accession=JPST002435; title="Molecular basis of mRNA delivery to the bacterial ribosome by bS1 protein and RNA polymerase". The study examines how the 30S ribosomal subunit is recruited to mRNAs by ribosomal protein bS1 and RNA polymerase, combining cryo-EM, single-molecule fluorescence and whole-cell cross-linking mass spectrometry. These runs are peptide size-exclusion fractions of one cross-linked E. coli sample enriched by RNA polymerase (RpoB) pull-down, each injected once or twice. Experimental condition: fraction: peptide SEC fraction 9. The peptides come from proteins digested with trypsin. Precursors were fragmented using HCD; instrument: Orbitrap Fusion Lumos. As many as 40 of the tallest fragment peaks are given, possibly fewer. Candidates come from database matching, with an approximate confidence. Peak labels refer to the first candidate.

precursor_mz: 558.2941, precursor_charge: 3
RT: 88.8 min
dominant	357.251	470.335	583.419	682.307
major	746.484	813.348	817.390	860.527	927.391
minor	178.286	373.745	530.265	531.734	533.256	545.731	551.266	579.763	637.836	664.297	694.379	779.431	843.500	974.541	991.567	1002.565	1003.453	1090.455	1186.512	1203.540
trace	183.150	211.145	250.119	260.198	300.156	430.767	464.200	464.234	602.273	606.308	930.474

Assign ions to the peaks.
y_2 260.198; y_3 357.251; y_4 470.335; y_5 583.419; y_6 746.484; y_6²⁺ 373.745; y_7 860.527; y_7²⁺ 430.767; y_8 991.567; b_4 464.234; b_5 551.266; b_6 682.307; b_7 813.348; b_8 927.391; b_8²⁺ 464.200; b_9 1090.455; b_9²⁺ 545.731; b_10 1203.540; b_10²⁺ 602.273; y_7-NH3 843.500; y_8-NH3 974.541; b_5-H2O 533.256; b_6-H2O 664.297; b_10-NH3 1186.512; int(LP-CO) 183.150; int(LP) 211.145

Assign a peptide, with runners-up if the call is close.
* KGMFSMMNYLLPLK, secure, 99%